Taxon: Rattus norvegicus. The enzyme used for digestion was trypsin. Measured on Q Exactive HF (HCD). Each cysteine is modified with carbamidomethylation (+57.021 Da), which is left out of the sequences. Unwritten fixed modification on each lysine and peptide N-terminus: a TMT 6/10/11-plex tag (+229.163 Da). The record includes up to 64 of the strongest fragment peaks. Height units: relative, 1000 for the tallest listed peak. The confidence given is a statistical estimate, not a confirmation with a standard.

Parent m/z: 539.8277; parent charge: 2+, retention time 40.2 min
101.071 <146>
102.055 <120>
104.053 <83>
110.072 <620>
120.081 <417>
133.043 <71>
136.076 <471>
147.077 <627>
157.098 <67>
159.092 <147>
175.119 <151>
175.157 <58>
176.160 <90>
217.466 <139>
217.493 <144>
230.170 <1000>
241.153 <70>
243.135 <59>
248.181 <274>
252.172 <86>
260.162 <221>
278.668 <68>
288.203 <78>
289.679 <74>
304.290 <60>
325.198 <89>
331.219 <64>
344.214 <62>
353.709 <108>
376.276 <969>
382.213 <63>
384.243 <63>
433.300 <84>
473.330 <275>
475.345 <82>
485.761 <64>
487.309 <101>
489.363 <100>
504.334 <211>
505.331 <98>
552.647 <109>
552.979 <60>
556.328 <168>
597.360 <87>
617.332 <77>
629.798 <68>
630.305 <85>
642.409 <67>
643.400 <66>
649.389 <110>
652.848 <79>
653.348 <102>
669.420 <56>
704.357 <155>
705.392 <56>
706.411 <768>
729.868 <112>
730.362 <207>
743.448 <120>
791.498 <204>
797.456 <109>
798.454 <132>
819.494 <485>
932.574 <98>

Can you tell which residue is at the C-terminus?
Q, that is, glutamine.

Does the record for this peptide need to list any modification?
No, nothing to report.

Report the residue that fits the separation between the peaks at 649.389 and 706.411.
The separation is 57.022, consistent with glycine (G) at residue mass 57.021.

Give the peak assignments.
147.077 is y1; 260.162 is y2; 384.243 is b2; 649.389 is b5; 706.411 is b6; 819.494 is b7; 932.574 is b8; 243.135 is y2-NH3; 791.498 is a7; 101.071 is imm Q; 230.170 is intact tag

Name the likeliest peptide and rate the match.
1. GPPPAGLLQ - 98%